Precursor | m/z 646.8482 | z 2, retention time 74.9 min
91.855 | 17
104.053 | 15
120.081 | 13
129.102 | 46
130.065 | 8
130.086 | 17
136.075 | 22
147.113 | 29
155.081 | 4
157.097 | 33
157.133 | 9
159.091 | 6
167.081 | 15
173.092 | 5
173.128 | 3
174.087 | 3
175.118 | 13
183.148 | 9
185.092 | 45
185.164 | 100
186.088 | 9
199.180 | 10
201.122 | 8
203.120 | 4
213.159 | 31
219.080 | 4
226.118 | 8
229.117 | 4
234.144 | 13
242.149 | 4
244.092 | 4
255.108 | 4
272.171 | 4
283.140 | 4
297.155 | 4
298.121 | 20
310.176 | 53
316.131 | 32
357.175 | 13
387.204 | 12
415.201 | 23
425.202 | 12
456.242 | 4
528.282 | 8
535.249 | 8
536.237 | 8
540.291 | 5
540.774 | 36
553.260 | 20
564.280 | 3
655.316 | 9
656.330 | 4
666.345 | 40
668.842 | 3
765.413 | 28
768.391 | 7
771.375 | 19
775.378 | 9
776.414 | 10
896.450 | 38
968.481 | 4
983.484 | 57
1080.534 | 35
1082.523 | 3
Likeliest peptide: LVPSMVLQDYK, 99%
Modified residues: none
Error: -2.1 ppm
Matched intensity: 77%
Backbone bonds with an ion: 9 of 10
Source protein: tRNA pseudouridine(38/39) synthase (DEG1, P31115)
Observed mass: 1291.682 Da
Fragment ions:
104.053 → immonium M
129.102 → y1-H2O
130.086 → y1-NH3
136.075 → immonium Y
147.113 → y1
157.097 → internal-PS-CO
167.081 → internal-PS-H2O
185.092 → internal-PS
185.164 → a2
213.159 → b2
219.080 → internal-SM
242.149 → internal-LQ
244.092 → internal-QD
298.121 → internal-PSM-H2O
310.176 → y2
316.131 → internal-PSM
357.175 → internal-LQD
415.201 → internal-VPSM
425.202 → y3
456.242 → internal-VLQD
528.282 → b5
535.249 → y4-H2O
536.237 → y4-NH3
540.774 → y9^2
553.260 → y4
666.345 → y5
765.413 → y6
896.450 → y7
983.484 → y8
1080.534 → y9

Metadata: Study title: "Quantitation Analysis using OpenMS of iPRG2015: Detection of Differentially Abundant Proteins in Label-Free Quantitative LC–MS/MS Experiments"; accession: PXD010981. Origin (species): Saccharomyces cerevisiae. Recorded for this sample: strain: S288c (ATCC 204508); material: tryptic digest of whole cells with spiked-in protein digests; spike-in mixture: sample 1. The proteins had been digested by trypsin. Instrument: Q Exactive, HCD.